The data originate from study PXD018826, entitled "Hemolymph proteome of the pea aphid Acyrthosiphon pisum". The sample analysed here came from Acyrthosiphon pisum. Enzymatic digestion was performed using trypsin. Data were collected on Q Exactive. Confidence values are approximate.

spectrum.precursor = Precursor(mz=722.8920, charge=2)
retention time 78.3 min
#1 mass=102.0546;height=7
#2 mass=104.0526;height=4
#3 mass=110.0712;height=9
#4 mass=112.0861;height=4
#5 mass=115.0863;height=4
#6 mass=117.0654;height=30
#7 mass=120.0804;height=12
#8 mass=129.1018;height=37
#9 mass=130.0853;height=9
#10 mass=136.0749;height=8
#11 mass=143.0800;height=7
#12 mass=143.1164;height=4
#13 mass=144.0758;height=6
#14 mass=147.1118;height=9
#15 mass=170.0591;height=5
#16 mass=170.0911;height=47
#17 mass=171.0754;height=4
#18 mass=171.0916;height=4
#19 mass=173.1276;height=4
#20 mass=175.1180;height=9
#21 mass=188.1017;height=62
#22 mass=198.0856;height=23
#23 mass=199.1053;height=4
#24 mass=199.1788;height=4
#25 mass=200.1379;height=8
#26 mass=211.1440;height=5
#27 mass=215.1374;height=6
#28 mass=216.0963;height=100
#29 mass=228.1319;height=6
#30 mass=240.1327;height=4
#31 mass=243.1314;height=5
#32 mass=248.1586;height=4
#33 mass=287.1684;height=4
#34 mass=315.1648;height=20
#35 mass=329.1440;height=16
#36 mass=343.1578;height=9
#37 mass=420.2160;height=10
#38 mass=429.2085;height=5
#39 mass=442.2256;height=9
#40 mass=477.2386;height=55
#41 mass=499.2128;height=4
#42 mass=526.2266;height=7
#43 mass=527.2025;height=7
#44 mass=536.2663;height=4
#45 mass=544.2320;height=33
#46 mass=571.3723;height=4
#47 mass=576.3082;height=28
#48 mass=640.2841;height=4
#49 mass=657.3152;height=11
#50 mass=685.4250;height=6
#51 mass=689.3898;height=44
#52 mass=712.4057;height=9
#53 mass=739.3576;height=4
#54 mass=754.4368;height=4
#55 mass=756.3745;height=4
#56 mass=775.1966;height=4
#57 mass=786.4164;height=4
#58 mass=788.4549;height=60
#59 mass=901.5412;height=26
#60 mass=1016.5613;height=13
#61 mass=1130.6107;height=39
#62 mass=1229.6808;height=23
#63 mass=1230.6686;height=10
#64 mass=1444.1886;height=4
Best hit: [+57.0215]-SAVNDIVLVGGSTR (0.50); alternatively other (0.50)
Measured neutral mass: 1443.769 Da
Fragment annotation: 112.09 is imm(R-NH3); 117.07 is a1+; 175.12 is y1+; 188.10 is a2+; 198.09 is b2-H2O+; 216.10 is b2+; 287.17 is a3+; 315.16 is b3+; 329.14 is int(VND); 343.16 is int(NDI); 420.22 is y4+; 429.21 is b4+; 442.23 is int(VNDI); 477.24 is y5+; 526.23 is b5-H2O+; 527.20 is b5-NH3+; 544.23 is b5+; 576.31 is y6+; 640.28 is b6-NH3+; 657.32 is b6+; 689.39 is y7+; 739.36 is b7-NH3+; 788.45 is y8+; 901.54 is y9+; 1016.56 is y10+; 1130.61 is y11+; 1229.68 is y12+